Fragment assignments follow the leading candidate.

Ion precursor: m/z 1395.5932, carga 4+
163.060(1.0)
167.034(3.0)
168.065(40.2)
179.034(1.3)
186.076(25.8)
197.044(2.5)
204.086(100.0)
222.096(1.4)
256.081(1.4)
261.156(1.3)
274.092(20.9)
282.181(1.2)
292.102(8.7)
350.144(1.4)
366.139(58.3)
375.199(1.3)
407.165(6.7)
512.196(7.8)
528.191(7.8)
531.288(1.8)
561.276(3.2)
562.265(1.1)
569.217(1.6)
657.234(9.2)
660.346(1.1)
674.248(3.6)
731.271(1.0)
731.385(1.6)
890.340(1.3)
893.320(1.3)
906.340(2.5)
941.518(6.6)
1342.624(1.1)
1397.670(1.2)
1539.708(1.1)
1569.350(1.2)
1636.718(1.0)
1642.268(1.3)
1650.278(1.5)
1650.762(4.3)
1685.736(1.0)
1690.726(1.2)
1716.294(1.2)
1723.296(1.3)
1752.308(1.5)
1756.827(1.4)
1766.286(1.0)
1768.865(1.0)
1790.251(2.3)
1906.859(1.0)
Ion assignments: no assignments
Peptide: unknown
Precursor neutral mass: 5578.344 Da

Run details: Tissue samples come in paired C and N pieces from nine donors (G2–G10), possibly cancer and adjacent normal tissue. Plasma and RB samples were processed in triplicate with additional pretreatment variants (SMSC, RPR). Protease used: trypsin. Fragmentation | HCD.